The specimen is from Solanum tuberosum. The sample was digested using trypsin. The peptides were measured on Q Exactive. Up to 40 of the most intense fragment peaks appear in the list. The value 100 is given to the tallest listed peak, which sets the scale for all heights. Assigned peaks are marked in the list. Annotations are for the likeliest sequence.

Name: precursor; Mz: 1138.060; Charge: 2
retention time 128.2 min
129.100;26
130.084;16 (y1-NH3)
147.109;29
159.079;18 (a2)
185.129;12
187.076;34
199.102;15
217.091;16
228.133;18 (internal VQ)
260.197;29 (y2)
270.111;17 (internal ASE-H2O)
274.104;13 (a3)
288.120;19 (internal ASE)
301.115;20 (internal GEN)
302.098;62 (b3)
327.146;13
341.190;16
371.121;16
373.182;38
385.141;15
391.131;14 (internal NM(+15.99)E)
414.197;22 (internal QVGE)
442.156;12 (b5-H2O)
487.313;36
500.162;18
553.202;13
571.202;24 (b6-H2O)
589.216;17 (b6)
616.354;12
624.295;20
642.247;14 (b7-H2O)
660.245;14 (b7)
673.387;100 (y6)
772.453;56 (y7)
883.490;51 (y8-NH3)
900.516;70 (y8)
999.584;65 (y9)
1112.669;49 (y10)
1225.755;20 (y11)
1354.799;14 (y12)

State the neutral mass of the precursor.
First m/z − 1.00728, then × 2: 2274.105 Da.

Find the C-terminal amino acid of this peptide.
Lysine [K].

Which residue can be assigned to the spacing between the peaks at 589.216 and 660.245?
Taking the difference yields 71.029, in agreement with alanine (A), residue mass 71.037.

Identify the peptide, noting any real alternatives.
1) ADDASEANM(+15.99)ELLVQVGENLLK	confident